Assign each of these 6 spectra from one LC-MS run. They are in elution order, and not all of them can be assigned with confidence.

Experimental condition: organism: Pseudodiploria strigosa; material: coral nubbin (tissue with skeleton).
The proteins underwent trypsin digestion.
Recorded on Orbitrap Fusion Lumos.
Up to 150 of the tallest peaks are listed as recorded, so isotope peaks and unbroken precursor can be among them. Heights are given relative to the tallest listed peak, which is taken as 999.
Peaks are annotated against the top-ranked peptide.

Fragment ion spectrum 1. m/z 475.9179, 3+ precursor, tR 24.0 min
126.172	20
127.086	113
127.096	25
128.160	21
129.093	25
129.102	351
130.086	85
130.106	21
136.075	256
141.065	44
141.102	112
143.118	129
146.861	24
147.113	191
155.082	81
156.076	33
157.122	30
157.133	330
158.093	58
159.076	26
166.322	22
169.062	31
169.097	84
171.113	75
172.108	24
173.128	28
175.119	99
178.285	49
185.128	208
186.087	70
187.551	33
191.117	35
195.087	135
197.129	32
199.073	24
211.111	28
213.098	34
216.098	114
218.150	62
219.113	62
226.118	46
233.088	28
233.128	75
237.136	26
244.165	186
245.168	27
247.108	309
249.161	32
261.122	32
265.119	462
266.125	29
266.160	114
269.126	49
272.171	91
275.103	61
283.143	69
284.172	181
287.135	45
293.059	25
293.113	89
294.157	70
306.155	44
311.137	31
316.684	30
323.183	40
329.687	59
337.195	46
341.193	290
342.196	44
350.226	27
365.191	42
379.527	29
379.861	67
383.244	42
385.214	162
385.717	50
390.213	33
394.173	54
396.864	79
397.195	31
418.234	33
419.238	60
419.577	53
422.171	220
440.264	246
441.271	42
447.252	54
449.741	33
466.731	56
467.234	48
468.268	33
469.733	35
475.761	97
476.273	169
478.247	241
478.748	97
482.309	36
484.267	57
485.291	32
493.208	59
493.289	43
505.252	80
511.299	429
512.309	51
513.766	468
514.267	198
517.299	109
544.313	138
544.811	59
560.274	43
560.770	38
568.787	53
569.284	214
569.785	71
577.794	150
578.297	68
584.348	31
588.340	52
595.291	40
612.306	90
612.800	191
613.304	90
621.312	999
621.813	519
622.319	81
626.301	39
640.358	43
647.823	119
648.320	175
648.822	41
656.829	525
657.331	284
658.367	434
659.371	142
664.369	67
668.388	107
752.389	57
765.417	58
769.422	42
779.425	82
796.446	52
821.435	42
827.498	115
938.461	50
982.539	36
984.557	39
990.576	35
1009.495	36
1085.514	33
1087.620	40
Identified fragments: no ion series assigned
Matches: none found

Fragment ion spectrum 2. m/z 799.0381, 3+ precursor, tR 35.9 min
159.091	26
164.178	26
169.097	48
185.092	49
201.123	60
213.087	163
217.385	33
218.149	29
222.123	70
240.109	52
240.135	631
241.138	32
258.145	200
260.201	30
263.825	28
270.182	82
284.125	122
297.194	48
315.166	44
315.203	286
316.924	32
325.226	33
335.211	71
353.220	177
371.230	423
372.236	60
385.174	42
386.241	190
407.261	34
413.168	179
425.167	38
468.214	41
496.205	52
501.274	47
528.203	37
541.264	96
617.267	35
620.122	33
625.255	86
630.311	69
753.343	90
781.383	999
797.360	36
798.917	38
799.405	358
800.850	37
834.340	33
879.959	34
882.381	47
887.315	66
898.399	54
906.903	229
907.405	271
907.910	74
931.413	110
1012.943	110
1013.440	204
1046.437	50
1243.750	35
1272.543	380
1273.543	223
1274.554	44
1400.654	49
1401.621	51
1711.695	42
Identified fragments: no ion series assigned
Matches: no reliable match

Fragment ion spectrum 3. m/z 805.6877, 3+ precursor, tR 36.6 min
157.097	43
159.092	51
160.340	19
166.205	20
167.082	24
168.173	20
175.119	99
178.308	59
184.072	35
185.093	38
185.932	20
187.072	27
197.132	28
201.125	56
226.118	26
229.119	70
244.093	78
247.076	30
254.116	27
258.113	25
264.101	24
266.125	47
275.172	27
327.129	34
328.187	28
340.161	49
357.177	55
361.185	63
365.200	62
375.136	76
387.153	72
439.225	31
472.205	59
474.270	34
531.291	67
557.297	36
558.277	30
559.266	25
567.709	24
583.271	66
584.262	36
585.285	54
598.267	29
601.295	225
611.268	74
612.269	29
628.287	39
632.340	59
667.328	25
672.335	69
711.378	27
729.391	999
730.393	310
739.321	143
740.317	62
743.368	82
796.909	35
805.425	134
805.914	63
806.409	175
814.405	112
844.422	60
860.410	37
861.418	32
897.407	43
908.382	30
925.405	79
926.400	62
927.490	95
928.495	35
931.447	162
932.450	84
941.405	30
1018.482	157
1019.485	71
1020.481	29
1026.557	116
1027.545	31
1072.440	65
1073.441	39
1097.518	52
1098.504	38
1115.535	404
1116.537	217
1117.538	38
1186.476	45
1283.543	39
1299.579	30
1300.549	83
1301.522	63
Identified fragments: no ion series assigned
Matches: unknown

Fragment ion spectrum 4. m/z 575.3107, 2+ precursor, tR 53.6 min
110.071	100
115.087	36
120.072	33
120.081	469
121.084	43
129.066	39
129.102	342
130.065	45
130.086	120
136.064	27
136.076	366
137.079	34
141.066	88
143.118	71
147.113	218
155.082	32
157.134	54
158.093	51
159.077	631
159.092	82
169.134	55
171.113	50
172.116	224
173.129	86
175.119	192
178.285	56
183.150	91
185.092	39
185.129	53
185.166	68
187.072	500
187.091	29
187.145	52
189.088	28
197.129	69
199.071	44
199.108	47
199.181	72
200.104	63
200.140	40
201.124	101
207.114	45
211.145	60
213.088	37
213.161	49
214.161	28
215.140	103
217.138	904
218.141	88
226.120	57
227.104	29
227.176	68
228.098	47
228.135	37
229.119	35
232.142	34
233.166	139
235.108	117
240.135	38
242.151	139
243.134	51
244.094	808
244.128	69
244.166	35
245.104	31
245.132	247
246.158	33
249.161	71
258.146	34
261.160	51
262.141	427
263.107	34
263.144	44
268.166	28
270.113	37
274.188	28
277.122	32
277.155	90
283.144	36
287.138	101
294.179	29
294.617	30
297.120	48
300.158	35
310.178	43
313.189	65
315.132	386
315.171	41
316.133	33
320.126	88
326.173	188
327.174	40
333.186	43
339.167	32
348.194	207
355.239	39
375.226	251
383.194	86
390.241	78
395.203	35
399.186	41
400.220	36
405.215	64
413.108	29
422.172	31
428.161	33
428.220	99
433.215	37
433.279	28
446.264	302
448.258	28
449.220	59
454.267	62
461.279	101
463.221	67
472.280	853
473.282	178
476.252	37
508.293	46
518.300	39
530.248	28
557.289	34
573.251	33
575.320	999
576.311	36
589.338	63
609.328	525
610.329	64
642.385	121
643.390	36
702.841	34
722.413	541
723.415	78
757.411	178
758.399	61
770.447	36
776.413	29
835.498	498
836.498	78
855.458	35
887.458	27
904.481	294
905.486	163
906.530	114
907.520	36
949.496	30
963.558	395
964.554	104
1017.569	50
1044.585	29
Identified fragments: y1 +K at 147.11; y2 +D at 262.14; y3 +L at 375.23; y4 +P at 472.28; y6 +GI at 642.39; y7 +D at 757.41; y8 +F at 904.48; y9 +L at 1017.57; b2 +ML at 245.13; y1-H2O at 129.10; y1-NH3 at 130.09; y2-H2O at 244.13; y4-H2O at 454.27; a2 at 217.14; internal-GIP at 268.17; internal-FDG at 320.13; internal-PLD at 326.17; internal-DGIP at 383.19; Imm-F at 120.08; Imm-F isotope at 121.08; a2 isotope at 218.14; y2 isotope at 263.14; internal-PLD isotope at 327.17; y4 isotope at 473.28; y6 isotope at 643.39; y8 isotope at 905.49
Matches:
  MLFDGIPLDK with an M+1 precursor - 99%

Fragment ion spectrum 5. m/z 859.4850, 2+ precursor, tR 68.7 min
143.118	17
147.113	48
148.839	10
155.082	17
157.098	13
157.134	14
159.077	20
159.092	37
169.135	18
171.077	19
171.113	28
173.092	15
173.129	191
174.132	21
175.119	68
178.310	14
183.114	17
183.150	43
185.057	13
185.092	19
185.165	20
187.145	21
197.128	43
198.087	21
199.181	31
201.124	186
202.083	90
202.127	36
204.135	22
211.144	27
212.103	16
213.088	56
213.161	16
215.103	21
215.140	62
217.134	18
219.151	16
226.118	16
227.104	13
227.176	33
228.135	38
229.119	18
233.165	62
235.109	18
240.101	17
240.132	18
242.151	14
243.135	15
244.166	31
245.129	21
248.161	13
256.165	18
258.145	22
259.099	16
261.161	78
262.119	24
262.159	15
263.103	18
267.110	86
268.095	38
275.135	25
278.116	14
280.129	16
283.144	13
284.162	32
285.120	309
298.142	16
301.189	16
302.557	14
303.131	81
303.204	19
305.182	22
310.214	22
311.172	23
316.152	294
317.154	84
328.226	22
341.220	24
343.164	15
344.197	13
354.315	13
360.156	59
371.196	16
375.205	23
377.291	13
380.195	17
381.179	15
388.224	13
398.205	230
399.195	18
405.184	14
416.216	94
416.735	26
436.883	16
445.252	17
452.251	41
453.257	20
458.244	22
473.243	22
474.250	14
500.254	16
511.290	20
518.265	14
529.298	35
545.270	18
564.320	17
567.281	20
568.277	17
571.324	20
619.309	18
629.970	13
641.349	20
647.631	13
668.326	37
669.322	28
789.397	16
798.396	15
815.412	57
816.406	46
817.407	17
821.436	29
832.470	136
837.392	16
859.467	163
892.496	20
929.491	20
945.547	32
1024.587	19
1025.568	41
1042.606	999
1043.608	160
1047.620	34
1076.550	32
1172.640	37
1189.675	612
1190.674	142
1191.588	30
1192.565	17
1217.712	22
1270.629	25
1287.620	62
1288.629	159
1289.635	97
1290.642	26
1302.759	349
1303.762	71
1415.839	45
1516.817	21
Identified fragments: y1 +R at 175.12; y7 at 832.47; y7++ at 416.74; y8 +L at 945.55; y9 +P at 1042.61; y10 +F at 1189.68; y11 +L at 1302.76; y12 +I at 1415.84; b2 +NS at 202.08; b3 +T at 303.13; b4 +I at 416.22; b5 +L at 529.30; y9-H2O at 1024.59; y10-NH3 at 1172.64; b2-NH3 at 185.06; b3-H2O at 285.12; b4-H2O at 398.21; b5-H2O at 511.29; a3 at 275.14; internal-PV-CO at 169.14; internal-LS-CO at 173.13; internal-LS-H2O at 183.11; internal-PL-CO at 183.15; internal-TI-CO at 187.15; internal-PV at 197.13; internal-IL-CO at 199.18; internal-LS at 201.12; internal-PL at 211.14; internal-TI at 215.14; internal-FP-CO at 217.13; internal-IL at 227.18; internal-LF-CO at 233.17; internal-FP at 245.13; internal-LF at 261.16; internal-NF at 262.12; internal-LPV at 310.21; internal-PVN at 311.17; internal-TIL at 328.23; internal-NFL at 375.21; internal-PVNF at 458.24; internal-PVNFL at 571.32; internal-LS-CO isotope at 174.13; internal-LS isotope at 202.13; y9 isotope at 1043.61; y10 isotope at 1190.67; y11 isotope at 1303.76
Matches:
  NSTILFPLPVNFLSR - 99%

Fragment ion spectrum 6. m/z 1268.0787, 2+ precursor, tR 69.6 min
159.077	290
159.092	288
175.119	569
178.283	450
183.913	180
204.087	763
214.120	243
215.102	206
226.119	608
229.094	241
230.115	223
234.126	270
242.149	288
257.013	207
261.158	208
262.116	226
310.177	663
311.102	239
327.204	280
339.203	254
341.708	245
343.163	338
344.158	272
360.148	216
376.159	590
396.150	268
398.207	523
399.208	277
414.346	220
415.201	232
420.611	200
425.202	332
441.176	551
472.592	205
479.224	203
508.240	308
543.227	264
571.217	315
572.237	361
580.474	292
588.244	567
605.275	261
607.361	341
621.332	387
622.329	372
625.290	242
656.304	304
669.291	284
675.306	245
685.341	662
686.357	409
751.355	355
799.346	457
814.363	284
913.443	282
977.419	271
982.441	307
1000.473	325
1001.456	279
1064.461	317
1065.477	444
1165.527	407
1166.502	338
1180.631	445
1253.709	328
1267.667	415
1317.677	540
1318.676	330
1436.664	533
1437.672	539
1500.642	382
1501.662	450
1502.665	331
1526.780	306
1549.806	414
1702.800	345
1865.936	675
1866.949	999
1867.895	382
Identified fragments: y2 +YK at 310.18; y3 +D at 425.20; y4 +M[+15.9949] at 572.24; y6 +EL at 814.36; y7 +Y at 977.42; y8 +S at 1064.46; y9 +T at 1165.53; y12 +STF at 1500.64; b2 +SA at 159.08; b3 +A at 230.12; b4 +N at 344.16; b6 +NF at 605.28; y4-CH4SO at 508.24; y12-CH4SO at 1436.66; b5-NH3 at 441.18; b6-NH3 at 588.24; y12-CH4SO isotope at 1437.67
Matches:
  SAANNFLDSISTFTSYELM[+15.9949]DYK with an M+2 precursor - 98%